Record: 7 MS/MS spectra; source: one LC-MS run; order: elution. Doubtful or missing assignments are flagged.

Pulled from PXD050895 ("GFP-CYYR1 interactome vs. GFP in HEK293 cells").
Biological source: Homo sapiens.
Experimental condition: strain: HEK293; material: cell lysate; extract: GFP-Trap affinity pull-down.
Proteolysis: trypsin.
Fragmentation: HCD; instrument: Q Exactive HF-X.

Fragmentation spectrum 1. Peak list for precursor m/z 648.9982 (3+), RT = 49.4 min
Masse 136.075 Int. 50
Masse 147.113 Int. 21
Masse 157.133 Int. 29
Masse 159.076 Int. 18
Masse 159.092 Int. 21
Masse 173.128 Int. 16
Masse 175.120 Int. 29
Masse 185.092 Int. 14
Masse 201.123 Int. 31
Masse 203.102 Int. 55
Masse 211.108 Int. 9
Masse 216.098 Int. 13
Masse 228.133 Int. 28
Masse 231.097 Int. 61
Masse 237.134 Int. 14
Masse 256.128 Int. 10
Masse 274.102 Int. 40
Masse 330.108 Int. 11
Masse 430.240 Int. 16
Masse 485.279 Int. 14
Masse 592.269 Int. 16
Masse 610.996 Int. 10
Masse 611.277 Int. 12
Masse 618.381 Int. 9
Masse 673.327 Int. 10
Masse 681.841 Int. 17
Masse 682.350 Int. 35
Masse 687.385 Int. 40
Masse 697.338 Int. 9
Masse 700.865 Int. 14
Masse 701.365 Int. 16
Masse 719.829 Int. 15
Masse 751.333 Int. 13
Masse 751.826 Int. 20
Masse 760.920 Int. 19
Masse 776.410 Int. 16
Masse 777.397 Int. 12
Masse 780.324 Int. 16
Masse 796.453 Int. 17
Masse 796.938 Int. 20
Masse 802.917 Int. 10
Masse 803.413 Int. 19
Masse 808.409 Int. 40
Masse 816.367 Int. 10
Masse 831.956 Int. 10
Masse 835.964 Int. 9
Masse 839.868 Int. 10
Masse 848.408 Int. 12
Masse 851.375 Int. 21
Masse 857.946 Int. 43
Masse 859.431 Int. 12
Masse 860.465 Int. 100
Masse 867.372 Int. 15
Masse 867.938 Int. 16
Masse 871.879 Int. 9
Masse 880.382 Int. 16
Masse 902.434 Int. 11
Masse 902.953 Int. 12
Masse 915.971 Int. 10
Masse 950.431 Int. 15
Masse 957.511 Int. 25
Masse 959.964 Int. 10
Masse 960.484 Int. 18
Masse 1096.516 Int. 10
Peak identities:
y1	175.120
y6	860.465
y7	957.511
y10^2+	700.865
y12^2+	808.409
y13^2+	857.946
b2	231.097
a2	203.102
Imm-W	159.092
y10^2+ 13C	701.365
Rank 1: TEVSQWEKPKEWLER
Posterior probability: 0.90
Modifications: none; Matched intensity: 31%

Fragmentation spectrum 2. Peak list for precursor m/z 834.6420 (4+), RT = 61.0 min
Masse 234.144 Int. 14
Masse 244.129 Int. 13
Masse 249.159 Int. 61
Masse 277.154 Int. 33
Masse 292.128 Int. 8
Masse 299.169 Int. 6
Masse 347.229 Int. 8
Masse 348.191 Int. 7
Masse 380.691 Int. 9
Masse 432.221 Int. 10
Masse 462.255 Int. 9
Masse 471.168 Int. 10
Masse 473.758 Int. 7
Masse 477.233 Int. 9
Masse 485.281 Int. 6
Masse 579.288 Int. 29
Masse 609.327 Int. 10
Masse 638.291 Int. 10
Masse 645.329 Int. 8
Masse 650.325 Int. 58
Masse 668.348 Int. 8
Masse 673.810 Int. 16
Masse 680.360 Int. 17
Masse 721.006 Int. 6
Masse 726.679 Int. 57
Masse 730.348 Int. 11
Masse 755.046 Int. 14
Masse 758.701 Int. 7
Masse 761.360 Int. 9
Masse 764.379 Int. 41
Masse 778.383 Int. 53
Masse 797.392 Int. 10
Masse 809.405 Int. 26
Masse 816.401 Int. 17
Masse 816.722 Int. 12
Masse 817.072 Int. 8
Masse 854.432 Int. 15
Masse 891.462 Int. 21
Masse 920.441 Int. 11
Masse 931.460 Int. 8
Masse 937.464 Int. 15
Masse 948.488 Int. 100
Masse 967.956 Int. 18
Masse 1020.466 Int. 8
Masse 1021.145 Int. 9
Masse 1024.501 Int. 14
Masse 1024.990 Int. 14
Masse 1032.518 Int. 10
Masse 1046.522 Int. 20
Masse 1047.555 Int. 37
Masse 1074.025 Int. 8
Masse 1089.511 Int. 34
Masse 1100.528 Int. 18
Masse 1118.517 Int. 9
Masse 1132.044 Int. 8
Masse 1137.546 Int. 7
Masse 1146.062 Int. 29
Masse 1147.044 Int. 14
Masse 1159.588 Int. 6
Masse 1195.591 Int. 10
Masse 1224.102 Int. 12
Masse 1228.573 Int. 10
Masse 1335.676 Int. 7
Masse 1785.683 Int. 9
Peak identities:
y2	234.144
y3	347.229
y4	462.255
y5	609.327
y6	680.360
y7	809.405
y8	937.464
y9	1100.528
y11	1228.573
y28^3+	1020.466
b2	277.154
b3	348.191
b4	477.233
b21^2+	1118.517
y8-NH3	920.441
a2	249.159
internal-GAY	292.128
Rank 1: YLAEVACGDDRKQTIDNSQGAYQEAFDISK
Posterior probability: 0.90
Modifications: none; Matched intensity: 25%
Likely interfering peptide: KDPQGLGLHFYKHGEPEEDIVGLQAFQER/4 at m/z 835.17, with b2 244.129, y3 432.221, y4 579.288, y5 650.325, y6 778.383, y7 891.462, y8 948.488, y9 1047.555

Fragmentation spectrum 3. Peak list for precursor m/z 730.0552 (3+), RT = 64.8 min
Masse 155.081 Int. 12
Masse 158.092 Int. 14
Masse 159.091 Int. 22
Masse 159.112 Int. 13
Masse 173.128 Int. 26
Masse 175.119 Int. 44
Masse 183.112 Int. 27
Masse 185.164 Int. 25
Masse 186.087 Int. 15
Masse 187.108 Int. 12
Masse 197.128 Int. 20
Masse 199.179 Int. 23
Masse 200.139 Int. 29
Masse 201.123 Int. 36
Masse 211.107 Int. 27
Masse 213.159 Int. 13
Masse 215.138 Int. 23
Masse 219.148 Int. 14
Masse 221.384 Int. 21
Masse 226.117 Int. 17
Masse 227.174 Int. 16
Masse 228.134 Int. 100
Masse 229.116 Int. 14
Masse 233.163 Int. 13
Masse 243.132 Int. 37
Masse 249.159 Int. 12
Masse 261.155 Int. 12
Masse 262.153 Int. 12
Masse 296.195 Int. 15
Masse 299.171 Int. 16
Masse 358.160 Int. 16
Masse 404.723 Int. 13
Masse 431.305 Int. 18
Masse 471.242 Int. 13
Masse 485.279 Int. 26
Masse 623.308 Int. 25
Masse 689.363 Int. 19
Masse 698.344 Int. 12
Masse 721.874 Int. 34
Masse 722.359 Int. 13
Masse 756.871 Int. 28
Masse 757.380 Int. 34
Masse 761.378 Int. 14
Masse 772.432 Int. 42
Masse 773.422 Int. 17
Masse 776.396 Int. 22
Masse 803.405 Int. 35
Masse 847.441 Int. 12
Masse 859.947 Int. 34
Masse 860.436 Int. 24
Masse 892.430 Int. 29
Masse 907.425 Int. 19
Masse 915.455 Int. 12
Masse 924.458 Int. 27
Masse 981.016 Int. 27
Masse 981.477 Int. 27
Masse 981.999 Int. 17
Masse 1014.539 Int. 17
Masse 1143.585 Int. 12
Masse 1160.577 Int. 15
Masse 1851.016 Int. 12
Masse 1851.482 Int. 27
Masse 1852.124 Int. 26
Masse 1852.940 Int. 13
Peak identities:
y3	431.305
y6	772.432
y8	1014.539
y9	1143.585
y12^2+	721.874
y13^2+	803.405
y14^2+	859.947
y15^2+	924.458
y16^2+	981.016
b2	228.134
b2-NH3	211.107
b8-NH3	915.455
a2	200.139
Rank 1: LNLELYGELEELPEDKRK
Posterior probability: 0.99
Modifications: none; Matched intensity: 29%

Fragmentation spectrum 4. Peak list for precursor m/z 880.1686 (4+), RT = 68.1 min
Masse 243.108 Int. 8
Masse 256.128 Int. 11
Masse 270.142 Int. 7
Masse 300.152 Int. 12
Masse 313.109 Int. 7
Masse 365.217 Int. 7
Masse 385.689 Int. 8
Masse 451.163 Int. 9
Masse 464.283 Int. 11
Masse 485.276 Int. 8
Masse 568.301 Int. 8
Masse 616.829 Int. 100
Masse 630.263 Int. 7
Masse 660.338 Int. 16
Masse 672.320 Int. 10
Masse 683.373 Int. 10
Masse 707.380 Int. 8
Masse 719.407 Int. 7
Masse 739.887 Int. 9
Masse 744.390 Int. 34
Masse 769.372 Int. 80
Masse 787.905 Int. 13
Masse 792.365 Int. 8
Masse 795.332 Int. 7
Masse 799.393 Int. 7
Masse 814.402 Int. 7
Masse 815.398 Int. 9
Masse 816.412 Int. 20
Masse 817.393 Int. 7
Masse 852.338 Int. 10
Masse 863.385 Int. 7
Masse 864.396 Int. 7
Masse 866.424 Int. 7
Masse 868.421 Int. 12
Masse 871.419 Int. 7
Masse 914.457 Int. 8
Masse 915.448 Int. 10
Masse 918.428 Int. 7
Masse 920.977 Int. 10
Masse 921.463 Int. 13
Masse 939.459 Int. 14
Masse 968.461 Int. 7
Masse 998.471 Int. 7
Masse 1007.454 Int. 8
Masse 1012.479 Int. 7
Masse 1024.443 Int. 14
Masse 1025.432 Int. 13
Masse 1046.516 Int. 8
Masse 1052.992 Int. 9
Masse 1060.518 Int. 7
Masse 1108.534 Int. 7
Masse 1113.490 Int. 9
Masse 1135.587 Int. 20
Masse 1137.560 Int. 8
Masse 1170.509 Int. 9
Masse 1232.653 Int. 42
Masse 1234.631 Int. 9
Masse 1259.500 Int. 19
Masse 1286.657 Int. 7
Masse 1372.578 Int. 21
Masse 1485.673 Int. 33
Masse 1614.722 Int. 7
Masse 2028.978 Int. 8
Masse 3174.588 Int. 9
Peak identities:
y5	672.320
y6	769.372
y10	1135.587
y10^2+	568.301
y11	1232.653
y11^2+	616.829
y12^2+	660.338
y14^2+	744.390
y15^2+	787.905
b11	1259.500
b11^2+	630.263
b12	1372.578
b13	1485.673
b15^2+	864.396
y8-H2O	921.463
b3-H2O	270.142
internal-QN	243.108
internal-SPA	256.128
internal-PPVA	365.217
internal-PPVAV	464.283
Rank 1: SSIDDSYGRYDLIQNSESPASPPVAVPHSWSR
Posterior probability: 0.90
Modifications: none; Matched intensity: 55%

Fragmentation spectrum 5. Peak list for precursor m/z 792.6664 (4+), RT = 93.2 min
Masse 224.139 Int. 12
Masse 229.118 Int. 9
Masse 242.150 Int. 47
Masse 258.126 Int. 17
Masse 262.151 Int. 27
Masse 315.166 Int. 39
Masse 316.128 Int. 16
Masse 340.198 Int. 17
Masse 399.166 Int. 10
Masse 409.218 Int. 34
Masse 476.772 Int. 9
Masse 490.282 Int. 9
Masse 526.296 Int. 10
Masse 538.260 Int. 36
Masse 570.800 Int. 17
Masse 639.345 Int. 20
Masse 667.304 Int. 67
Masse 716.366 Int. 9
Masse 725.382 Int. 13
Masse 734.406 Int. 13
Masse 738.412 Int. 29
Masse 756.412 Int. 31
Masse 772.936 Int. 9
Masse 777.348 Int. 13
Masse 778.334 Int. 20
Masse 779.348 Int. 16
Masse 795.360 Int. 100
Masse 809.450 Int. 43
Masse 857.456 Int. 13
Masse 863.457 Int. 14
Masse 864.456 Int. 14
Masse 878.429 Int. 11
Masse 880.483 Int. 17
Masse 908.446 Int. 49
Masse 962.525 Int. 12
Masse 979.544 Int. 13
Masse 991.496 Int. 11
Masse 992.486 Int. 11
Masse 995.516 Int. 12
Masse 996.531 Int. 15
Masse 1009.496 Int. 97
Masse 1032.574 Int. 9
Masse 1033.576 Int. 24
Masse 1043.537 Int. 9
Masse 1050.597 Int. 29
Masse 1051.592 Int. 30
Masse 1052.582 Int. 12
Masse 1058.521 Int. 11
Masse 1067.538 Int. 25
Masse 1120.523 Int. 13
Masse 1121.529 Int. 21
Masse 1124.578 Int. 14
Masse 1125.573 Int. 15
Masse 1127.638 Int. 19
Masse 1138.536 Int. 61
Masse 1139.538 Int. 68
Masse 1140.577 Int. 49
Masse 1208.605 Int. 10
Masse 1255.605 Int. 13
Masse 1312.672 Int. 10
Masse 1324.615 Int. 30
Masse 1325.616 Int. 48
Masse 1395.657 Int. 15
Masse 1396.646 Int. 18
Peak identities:
y3	409.218
y6	756.412
y7	857.456
y8	1043.537
y9	1140.577
y9^2+	570.800
y10	1255.605
b3	315.166
y12-H2O^2+	725.382
Rank 1: SNLMVATGDLAIRFPNLVDPWTPHLYAR
Posterior probability: 0.90
Modifications: none; Matched intensity: 14%
Likely interfering peptide: QLPNKAVEVAWETLQEEFSR/3 at m/z 792.07, with b2 242.150, y2 262.151, y4 538.260, y5 667.304, y6 795.360, b8 880.483, y7 908.446, y8 1009.496, y9 1138.536, y10 1324.615, y11 1395.657

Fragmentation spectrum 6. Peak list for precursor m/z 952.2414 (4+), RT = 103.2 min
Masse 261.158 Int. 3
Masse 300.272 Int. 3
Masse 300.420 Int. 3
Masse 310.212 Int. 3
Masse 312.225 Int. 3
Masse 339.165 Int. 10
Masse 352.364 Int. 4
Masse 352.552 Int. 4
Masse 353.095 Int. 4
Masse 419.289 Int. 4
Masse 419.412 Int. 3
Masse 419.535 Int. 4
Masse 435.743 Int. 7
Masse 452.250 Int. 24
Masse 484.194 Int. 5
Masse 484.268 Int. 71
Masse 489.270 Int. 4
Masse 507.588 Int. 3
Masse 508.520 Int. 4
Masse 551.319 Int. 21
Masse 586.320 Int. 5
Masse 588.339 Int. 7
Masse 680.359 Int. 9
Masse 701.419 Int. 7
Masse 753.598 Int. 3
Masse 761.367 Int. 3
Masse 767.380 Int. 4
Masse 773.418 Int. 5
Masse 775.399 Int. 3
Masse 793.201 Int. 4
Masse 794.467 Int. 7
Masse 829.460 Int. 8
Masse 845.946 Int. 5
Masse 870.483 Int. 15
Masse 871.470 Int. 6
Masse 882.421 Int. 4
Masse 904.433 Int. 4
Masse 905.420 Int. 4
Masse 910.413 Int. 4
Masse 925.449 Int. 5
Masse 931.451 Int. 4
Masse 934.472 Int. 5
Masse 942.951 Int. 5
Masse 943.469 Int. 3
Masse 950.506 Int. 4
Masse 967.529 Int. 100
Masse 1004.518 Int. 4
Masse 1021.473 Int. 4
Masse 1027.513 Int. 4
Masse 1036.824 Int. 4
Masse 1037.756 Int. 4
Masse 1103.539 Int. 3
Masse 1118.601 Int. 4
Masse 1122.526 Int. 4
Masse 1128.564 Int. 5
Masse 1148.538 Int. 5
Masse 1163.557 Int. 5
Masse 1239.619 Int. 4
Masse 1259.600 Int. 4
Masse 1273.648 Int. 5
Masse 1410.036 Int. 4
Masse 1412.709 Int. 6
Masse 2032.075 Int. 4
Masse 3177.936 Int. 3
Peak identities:
y7	773.418
y8	870.483
y8^2+	435.743
y9	967.529
y9^2+	484.268
b3	312.225
b5	588.339
b6	701.419
y9-NH3	950.506
internal-FL	261.158
internal-PPSG	339.165
internal-PPSGL	452.250
internal-VEFL	489.270
Rank 1: IVVEFLQSNSDSTYEDLINKIETTVPPSGLNLNR
Posterior probability: 0.60

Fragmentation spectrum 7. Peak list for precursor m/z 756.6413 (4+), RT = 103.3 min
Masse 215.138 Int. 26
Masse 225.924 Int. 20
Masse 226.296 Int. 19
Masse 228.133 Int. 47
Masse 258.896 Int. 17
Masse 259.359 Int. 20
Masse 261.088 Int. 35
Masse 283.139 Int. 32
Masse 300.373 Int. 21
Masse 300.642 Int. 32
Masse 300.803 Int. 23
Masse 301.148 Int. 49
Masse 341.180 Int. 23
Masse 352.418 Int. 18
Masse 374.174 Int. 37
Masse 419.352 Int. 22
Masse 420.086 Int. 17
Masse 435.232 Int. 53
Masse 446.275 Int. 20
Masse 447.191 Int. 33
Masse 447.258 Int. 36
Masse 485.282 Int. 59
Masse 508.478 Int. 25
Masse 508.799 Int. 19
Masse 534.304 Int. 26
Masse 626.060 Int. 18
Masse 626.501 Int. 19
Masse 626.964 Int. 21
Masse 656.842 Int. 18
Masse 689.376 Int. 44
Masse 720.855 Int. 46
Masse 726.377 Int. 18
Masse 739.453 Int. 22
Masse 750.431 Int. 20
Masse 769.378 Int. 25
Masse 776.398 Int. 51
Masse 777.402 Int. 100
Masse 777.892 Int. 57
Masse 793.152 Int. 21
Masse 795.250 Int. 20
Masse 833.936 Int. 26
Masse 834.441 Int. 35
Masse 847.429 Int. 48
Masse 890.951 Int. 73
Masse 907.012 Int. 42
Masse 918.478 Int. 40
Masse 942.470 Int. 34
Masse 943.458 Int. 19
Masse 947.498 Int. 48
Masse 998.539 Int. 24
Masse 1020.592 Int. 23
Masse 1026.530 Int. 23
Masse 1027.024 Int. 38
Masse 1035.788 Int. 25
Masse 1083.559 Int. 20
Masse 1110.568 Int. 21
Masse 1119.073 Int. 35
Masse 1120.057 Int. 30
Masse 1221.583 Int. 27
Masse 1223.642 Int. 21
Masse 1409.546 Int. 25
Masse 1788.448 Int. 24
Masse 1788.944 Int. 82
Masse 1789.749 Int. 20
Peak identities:
y4	446.275
y12^2+	720.855
y13^2+	777.402
y14^2+	833.936
y15^2+	890.951
y16^2+	947.498
y18^2+	1026.530
y19^2+	1083.559
y20^2+	1119.073
b3	301.148
y20-NH3^2+	1110.568
y22-NH3^2+	1223.642
b3-H2O	283.139
b7-H2O	769.378
internal-MEL	374.174
internal-SVME	447.191
y14^2+ 13C	834.441
y18^2+ 13C	1027.024
Rank 1: NSVMELIANGTLNILEEENHIKDALSR
Posterior probability: 0.90
Modifications: none; Matched intensity: 34%